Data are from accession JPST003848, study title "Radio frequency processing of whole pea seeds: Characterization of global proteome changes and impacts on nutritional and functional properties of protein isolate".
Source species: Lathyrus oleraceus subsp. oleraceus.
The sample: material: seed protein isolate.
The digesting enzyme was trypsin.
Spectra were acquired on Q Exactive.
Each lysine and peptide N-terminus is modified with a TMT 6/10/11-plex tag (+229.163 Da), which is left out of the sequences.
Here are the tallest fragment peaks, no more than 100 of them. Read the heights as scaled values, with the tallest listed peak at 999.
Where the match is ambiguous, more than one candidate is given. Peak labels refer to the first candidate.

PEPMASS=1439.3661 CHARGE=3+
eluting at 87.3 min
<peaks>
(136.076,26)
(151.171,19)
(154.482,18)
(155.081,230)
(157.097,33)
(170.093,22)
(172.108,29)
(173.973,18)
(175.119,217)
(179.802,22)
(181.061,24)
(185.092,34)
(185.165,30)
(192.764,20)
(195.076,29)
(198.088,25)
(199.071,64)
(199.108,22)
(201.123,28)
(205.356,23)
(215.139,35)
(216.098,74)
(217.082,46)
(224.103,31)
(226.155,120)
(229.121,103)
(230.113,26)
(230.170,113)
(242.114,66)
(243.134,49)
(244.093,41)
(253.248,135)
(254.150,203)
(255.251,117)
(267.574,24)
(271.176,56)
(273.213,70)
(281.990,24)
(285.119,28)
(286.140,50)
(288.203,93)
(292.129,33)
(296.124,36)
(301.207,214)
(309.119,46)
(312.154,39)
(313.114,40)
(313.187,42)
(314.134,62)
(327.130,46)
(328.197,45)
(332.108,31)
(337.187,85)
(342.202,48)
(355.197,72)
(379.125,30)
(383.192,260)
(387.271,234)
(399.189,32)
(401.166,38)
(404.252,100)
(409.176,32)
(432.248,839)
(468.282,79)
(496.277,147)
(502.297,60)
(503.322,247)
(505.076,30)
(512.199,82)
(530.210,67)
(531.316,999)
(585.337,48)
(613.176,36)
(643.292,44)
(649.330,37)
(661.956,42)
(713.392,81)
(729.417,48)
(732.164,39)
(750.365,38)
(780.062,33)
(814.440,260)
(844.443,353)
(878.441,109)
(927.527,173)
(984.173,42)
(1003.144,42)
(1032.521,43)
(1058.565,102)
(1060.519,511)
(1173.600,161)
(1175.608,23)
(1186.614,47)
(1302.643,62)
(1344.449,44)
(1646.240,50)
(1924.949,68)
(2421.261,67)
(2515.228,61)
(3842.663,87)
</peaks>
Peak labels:
175.12	y1
288.20	y2
387.27	y3
502.30	y4
649.33	y5
878.44	y7
301.21	b1
432.25	b2
531.32	b3
729.42	b5
844.44	b6
1060.52	b8
1173.60	b9
1302.64	b10
271.18	y2-NH3
585.34	y5-CH4SO
713.39	y6-CH4SO
814.44	y7-CH4SO
927.53	y8-CH4SO
1058.57	y9-CH4SO
273.21	a1
404.25	a2
503.32	a3
1032.52	a8
155.08	int. PG
157.10	int. GV
185.09	int. SP
198.09	int. NT-H2O
199.07	int. TD-H2O
199.11	int. PT
201.12	int. IS
215.14	int. LT
216.10	int. NT
217.08	int. TD
224.10	int. SPG-H2O
230.11	int. TQ
242.11	int. SPG
243.13	int. EI
244.09	int. EN
254.15	int. PGV
286.14	int. GVE
292.13	int. YQ
296.12	int. PTD-H2O
314.13	int. PTD
332.11	int. DSE
342.20	int. VEL
355.20	int. ISPG
383.19	int. PGVE
401.17	int. PTDS
496.28	int. PGVEL
530.21	int. PTDSE
643.29	int. PTDSEI
136.08	immonium Y
230.17	intact tag
Best candidate: AMVPTDSEIENTNISPGVELVESSSSYQMLTQM[+15.9949]DVLR (0.90)
Modified residues: oxidation on M33
Theoretical neutral mass: 4315.0749 Da
Mass error: +0.4 ppm
Bond coverage: 14 of 36
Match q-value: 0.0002
Measured neutral mass: 4315.076 Da
Residues whose order the peaks leave open: P4-T5, S7-E8, N11-L30, T31-Q32